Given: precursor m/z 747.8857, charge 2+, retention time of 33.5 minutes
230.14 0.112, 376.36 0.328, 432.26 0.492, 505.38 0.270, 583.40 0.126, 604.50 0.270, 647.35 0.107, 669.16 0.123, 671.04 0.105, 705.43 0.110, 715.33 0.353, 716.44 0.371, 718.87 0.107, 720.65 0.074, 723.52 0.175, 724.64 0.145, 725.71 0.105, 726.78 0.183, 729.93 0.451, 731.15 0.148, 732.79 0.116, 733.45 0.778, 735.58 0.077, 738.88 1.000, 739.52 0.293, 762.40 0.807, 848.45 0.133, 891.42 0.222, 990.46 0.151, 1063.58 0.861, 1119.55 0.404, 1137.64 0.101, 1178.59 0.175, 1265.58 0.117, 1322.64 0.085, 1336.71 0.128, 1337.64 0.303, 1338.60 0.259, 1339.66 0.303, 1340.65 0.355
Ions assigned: 376.36 y1 +K[TMT6plex] | 505.38 y2 +E | 604.50 y3 +V | 733.45 y4 +E | 848.45 y5 +D | 1063.58 y7 +SQ | 1178.59 y8 +D | 432.26 b2 +[TMT6plex]-SD | 647.35 b4 +SQ | 762.40 b5 +D | 891.42 b6 +E | 990.46 b7 +V | 1119.55 b8 +E | 716.44 y4-NH3 | 738.88 precursor-H2O 2+
First choice: [TMT6plex]-SDSQDEVEK[TMT6plex]
Confidence in the match: confident, 99%
Mods: a TMT 6/10/11-plex tag on the N-terminus and a TMT 6/10/11-plex tag on K9
Molecular formula: C56[13C]8H105N13[15N]2O25
Mass error: -3.1 ppm
Bonds covered: 7 of 8
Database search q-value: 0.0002
Protein: Mitochondrial fission regulator 1 (MTFR1, Q15390)
Protein's organism: Homo sapiens
Stretches of unproven order: S3-Q4

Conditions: Taxon: Homo sapiens. Proteolysis: trypsin. Mass spectrometer: Orbitrap Fusion Lumos. Fragmentation method: CID. The fragment scans are low resolution (about ±0.5 m/z).